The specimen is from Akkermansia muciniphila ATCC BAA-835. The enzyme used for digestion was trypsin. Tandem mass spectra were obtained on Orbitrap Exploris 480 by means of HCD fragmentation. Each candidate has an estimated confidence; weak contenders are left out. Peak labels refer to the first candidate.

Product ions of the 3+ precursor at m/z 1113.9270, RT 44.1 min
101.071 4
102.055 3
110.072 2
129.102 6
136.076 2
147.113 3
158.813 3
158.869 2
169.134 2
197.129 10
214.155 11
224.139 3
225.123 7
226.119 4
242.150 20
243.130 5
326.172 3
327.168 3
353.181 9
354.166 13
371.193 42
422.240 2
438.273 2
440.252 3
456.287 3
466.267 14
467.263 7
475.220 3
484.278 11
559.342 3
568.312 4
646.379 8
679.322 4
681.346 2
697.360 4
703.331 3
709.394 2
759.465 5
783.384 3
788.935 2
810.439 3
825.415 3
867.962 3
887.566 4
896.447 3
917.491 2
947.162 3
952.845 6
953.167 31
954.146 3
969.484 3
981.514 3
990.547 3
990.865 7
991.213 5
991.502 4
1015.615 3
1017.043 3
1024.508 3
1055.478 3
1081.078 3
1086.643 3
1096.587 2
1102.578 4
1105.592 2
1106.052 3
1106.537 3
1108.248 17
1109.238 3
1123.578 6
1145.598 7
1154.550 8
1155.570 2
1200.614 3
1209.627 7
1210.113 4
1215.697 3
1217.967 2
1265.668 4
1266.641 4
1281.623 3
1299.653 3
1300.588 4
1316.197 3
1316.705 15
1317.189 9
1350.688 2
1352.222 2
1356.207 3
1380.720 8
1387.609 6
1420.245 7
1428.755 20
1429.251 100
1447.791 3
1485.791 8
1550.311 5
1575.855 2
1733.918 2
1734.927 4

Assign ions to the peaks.
m/z 147.113: y1 +K
m/z 559.342: y5
m/z 646.379: y6 +S
m/z 759.465: y7 +I
m/z 887.566: y8 +K
m/z 1015.615: y9 +Q
m/z 1086.643: y10 +A
m/z 1215.697: y11 +E
m/z 1447.791: y13 +MT
m/z 1575.855: y14 +Q
m/z 1733.918: y16 +SA
m/z 1265.668: y23 2+
m/z 1316.197: y24 2+ +T
m/z 1428.755: y27 2+ +PGA
m/z 242.150: b2 +QL
m/z 371.193: b3 +E
m/z 484.278: b4 +L
m/z 709.394: b7 +PGA
m/z 810.439: b8 +T
m/z 129.102: y1-H2O
m/z 1200.614: y22-NH3 2+
m/z 1420.245: y27-NH3 2+
m/z 224.139: b2-H2O
m/z 225.123: b2-NH3
m/z 353.181: b3-H2O
m/z 354.166: b3-NH3
m/z 466.267: b4-H2O
m/z 101.071: a1
m/z 214.155: a2
m/z 456.287: a4
m/z 1108.248: parent-NH3 3+
m/z 226.119: int PGA
m/z 327.168: int PGAT
m/z 440.252: int PGATL
m/z 568.312: int PGATLQ
m/z 102.055: Imm-E
m/z 1734.927: y16 13C

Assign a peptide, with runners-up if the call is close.
QLELPGATLQEQAQVSAQMTEAQKISGELIK (99%)

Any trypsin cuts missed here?
1, located after K24.